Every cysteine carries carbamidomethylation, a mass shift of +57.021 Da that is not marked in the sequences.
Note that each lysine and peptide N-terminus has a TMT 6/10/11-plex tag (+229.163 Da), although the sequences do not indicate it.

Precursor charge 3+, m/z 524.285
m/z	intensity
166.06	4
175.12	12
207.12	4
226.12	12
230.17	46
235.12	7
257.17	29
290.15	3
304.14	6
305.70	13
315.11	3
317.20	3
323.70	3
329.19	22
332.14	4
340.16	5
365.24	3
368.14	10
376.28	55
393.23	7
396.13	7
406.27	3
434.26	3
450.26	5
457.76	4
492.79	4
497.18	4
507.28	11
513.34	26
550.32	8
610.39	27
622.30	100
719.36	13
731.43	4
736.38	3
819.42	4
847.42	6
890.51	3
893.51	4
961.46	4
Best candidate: YGGDPQNPHK
How sure: 99%
Formula: C64[13C]8H109N17[15N]2O20
Bonds covered: 9 of 9
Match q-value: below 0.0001
Taxon: Mus musculus
Measured neutral mass: 1569.833 Da
Annotated peaks:
internal PH-CO 207.12
internal PQ 226.12
tag ion 230.17
internal PH 235.12
y2++ 257.17
y3++ 305.70
internal PQN 340.16
a1 365.24
y1 376.28
b1 393.23
b2 450.26
b3 507.28
y2 513.34
y3 610.39
b4 622.30
b5 719.36
a6 819.42
b6 847.42
b7 961.46

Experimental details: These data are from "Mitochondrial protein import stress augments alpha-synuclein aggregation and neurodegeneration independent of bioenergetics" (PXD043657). The sample was prepared from Mus musculus. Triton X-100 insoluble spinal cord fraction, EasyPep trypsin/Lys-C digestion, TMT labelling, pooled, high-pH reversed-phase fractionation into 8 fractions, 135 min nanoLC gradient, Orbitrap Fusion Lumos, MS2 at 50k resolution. Experimental condition: material: spinal cord, Triton X-100 insoluble fraction; extract: 0.5% Triton X-100 insoluble fraction. Proteins were digested with trypsin. The instrument used was Orbitrap Fusion Lumos.